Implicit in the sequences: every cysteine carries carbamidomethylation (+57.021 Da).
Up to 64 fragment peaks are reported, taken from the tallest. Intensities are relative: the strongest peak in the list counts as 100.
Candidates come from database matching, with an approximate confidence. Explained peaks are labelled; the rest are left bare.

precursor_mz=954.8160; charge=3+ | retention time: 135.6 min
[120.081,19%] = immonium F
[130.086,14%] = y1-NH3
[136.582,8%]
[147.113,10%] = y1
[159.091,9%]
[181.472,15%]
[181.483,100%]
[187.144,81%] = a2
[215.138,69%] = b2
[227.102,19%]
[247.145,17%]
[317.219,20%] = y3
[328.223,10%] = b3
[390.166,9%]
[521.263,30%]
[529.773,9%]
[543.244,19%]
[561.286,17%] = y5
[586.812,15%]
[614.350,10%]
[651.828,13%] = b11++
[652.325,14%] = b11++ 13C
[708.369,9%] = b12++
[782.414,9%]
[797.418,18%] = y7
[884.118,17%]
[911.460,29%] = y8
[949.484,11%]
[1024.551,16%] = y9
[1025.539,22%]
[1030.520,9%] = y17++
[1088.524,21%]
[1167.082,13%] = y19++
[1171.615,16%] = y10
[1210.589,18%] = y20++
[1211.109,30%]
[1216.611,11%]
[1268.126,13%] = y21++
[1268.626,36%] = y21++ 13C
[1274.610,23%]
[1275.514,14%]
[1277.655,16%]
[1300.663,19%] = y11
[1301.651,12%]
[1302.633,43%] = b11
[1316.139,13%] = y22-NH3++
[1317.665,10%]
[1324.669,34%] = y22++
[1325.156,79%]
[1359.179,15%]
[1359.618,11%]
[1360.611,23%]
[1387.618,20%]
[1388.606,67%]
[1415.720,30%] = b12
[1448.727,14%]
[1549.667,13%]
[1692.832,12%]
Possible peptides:
  TLLDSCLDRLDIFEFLNHVEDGLK | very strong, 99%
Mods: only the fixed ones
Calculated mass: 2861.4269 Da
Intensity explained: 45%
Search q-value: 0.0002
Taxon: Homo sapiens
Measured neutral mass: 2861.426 Da
Residues whose order the peaks leave open: T1-L2, C6-L7, D8-D11, H18-V19, E20-D21, G22-L23

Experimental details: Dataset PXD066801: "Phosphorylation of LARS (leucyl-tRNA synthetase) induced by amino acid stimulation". Organism of origin: Homo sapiens. The study asks which post-translational modifications leucyl-tRNA synthetase (LARS) acquires when cells are stimulated with amino acids, linked to its lysosomal, mTORC1-activating role. FLAG-tagged LARS expressed in HEK293T cells was affinity-purified after 24 h amino acid starvation or after 1 h amino acid restimulation, and the LARS gel band was analysed for phosphorylation. Recorded for this sample: strain: HEK293T; material: cells; genotype: overexpression of FLAG-tagged LARS; extract: anti-FLAG affinity purification, in-gel digest of LARS band. The protein sample was treated with trypsin for digestion. Mass spectrometer: Orbitrap Eclipse.